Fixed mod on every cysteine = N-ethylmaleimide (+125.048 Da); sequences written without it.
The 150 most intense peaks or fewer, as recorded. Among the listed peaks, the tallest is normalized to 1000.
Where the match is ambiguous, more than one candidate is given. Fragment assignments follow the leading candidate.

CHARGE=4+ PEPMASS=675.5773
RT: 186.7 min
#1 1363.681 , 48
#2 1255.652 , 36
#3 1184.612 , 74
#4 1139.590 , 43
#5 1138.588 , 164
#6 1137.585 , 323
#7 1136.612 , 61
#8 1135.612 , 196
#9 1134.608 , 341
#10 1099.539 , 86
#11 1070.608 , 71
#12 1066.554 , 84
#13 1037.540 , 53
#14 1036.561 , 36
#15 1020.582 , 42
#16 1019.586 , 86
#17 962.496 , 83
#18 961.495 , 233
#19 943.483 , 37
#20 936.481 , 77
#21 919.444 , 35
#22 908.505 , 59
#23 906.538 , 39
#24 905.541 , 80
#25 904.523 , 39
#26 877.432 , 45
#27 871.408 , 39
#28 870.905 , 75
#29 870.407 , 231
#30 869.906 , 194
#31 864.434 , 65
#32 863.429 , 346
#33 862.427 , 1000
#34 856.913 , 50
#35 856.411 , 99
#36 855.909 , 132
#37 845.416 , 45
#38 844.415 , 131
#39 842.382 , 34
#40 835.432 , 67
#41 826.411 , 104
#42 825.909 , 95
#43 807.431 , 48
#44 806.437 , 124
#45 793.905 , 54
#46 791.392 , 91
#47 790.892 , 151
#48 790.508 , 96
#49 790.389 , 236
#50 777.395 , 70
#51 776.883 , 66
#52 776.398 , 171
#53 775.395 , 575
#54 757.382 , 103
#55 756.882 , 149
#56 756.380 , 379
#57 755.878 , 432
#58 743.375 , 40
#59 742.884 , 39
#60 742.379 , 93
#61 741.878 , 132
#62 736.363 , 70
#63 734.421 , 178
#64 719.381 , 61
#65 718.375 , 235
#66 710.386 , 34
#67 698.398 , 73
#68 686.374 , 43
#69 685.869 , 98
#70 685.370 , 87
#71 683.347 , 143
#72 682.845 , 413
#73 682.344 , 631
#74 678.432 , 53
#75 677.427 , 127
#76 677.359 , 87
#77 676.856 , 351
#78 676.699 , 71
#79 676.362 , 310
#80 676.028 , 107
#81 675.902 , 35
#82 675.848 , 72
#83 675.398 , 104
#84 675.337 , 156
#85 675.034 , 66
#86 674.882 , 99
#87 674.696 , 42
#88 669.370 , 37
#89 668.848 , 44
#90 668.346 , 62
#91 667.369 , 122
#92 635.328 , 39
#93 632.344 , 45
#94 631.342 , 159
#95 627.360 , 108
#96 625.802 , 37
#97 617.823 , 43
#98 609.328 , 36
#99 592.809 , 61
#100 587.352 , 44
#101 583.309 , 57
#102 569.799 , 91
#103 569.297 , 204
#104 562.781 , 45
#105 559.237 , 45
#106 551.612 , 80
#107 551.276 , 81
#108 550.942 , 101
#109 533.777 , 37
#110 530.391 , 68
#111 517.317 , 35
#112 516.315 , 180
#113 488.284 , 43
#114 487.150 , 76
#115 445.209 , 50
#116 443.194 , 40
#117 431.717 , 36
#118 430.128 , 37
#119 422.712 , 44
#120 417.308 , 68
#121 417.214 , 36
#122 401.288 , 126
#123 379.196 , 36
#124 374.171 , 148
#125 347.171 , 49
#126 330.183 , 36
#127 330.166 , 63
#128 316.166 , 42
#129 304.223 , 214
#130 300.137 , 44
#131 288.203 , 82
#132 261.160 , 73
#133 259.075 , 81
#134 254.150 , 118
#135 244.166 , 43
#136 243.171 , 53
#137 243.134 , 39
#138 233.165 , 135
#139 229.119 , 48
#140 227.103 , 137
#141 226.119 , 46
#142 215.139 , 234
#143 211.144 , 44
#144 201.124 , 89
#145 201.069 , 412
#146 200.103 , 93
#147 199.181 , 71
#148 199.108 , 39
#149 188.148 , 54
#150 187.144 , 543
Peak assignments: y2 = 288.203, y3 = 401.288, y4 = 516.315, y5 = 631.342, y6 = 718.375, y7 = 775.395, y8 = 862.427, y8^2 = 431.717, y9 = 961.495, b2 = 261.160, b6 = 669.370, b7 = 806.437, b9 = 1066.554, b9^2 = 533.777, b10 = 1137.585, b10^2 = 569.297, b11^2 = 617.823, b12 = 1363.681, b12^2 = 682.344, b13^2 = 755.878, b14^2 = 869.906, b15^2 = 919.444, y7-H2O^2 = 379.196, y8-H2O = 844.415, y8-H2O^2 = 422.712, y9-H2O = 943.483, b3-H2O = 330.183, a2 = 233.165, int PE-CO = 199.108, int SI = 201.124, int PE = 227.103, int DI = 229.119, int PEF = 374.171, int APEF = 445.209, y4+i = 517.317, b10^2+i = 569.799, y5+i = 632.344, b12^2+i = 682.845, b12^2+2i = 683.347, y6+i = 719.381, b13^2+i = 756.380, b13^2+2i = 756.882, b13^2+3i = 757.382, y7+i = 776.398, y7+2i = 777.395, y8-H2O+i = 845.416, y8+i = 863.429, y8+2i = 864.434, b14^2+i = 870.407, b14^2+2i = 870.905, b14^2+3i = 871.408, y9+i = 962.496, b10+i = 1138.588, b10+2i = 1139.590
Suggested sequence: LFSIAHHPYAPEFCVSGSDDILR - 99%
Modified residues: only the fixed ones
Molecular formula: C123H179N31O36S
Monoisotopic mass: 2698.2850 Da
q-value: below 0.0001
From protein: Uncharacterized protein, isoform A (Dmel\CG8001, Q9W091)
Organism: Drosophila melanogaster
Neutral mass: 2698.280 Da

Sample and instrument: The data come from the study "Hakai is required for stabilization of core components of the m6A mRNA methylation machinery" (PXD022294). The sample originates from Drosophila melanogaster. Experimental condition: strain: S2R+; material: cells; genotype: control knockdown (lacZ dsRNA). The protease used was trypsin. Acquisition: HCD on Q Exactive Plus.